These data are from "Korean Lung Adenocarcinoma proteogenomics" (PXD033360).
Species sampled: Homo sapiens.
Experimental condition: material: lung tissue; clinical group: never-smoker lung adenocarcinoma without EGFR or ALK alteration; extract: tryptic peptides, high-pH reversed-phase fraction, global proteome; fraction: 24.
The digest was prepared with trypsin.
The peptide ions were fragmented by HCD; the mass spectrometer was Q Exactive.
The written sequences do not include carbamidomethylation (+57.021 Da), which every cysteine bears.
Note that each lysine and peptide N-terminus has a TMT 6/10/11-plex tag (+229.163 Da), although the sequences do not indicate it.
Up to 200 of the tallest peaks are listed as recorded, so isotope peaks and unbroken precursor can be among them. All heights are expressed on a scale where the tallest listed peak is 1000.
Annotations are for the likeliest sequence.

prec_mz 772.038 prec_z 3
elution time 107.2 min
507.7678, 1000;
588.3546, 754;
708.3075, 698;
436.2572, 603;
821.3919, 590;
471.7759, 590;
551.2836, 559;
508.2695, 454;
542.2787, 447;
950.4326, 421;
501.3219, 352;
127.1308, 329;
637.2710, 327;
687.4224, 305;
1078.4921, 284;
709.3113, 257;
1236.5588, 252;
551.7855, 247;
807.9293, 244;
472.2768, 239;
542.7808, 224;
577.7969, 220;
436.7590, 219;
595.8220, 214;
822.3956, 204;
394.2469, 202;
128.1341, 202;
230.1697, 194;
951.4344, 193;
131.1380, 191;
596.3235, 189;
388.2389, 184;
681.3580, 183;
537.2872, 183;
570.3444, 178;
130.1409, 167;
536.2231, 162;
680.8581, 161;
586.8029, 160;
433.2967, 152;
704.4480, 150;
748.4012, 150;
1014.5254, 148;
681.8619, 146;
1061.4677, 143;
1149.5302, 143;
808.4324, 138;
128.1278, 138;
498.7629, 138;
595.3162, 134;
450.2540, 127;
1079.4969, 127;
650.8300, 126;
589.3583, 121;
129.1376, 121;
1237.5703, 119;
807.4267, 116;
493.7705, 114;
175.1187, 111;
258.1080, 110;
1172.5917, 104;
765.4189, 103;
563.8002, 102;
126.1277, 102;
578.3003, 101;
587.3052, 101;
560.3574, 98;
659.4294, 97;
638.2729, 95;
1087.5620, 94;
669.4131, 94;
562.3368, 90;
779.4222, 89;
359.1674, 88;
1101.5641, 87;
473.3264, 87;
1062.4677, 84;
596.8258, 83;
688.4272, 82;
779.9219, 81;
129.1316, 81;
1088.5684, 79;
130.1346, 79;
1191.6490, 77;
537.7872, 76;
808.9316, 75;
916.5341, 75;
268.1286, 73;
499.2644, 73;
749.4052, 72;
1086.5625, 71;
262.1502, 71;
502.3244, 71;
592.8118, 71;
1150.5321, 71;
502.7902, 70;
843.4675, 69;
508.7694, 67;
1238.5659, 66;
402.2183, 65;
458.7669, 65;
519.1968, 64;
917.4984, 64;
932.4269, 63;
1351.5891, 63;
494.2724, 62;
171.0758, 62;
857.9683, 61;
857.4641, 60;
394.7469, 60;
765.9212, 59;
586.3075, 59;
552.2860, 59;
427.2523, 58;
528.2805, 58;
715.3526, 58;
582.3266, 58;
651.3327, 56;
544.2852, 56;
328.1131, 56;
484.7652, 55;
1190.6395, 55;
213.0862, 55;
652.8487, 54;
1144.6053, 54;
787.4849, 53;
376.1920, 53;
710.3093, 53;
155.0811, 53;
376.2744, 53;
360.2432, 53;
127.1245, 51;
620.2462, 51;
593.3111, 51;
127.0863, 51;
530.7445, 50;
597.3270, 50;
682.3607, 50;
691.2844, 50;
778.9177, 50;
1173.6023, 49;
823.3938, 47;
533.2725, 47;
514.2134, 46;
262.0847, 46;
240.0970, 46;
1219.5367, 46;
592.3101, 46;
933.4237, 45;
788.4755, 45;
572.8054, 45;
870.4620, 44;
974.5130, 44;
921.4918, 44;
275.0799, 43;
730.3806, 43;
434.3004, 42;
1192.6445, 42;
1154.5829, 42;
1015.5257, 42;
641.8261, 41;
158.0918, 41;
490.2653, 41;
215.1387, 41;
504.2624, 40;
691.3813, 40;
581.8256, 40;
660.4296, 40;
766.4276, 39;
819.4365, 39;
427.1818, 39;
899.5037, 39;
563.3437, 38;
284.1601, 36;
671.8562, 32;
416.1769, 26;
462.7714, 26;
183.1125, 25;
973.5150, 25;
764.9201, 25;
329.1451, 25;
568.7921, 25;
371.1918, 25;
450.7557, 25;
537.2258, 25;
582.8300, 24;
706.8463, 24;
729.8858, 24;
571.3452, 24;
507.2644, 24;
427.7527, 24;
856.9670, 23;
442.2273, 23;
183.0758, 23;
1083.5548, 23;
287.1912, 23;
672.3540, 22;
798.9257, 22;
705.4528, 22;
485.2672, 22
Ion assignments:
175.12 y1 +R
262.15 y2 +S
376.19 y3 +N
536.22 y4 +C
637.27 y5 +T
708.31 y6 +A
821.39 y7 +I
950.43 y8 +E
1078.49 y9 +Q
1149.53 y10 +A
1236.56 y11 +S
1351.59 y12 +D
287.19 b1 +G
388.24 b2 +T
501.32 b3 +L
588.35 b4 +S
687.42 b5 +V
158.09 y1-NH3
359.17 y3-NH3
519.20 y4-NH3
620.25 y5-NH3
691.28 y6-NH3
932.43 y8-H2O
1061.47 y9-NH3
530.74 y9-H2O++
1219.54 y11-NH3
570.34 b4-H2O
669.41 b5-H2O
899.50 b7-CH4SO
1014.53 b8-CH4SO
1101.56 b9-CH4SO
1172.59 b10-CH4SO
360.24 a2
473.33 a3
560.36 a4
659.43 a5
329.15 internal-AQE
371.19 internal-QEI
416.18 internal-SAQE
442.23 internal-AQEI
230.17 whole tag
126.13 reporter
127.12 reporter
127.13 reporter
128.13 reporter
128.13 reporter
129.13 reporter
129.14 reporter
130.13 reporter
130.14 reporter
131.14 reporter
502.32 b3 M+1
537.23 y4 M+1
571.35 b4-H2O M+1
589.36 b4 M+1
638.27 y5 M+1
660.43 a5 M+1
688.43 b5 M+1
709.31 y6 M+1
710.31 y6 M+2
822.40 y7 M+1
823.39 y7 M+2
933.42 y8-H2O M+1
951.43 y8 M+1
1015.53 b8-CH4SO M+1
1062.47 y9-NH3 M+1
1079.50 y9 M+1
1150.53 y10 M+1
1173.60 b10-CH4SO M+1
1237.57 y11 M+1
1238.57 y11 M+2
Proposed sequence: GTLSVM[+15.9949]EDSAQEIATCNSR [90%]
Modifications: oxidation on M6; Calculated monoisotopic mass: 2313.0780 Da; Explained intensity: 43%; Backbone bonds with an ion: 17 of 18; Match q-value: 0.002; Source protein: Basal cell adhesion molecule (BCAM, P50895); Location: 157-175; Residues the ladder does not order: M6-E7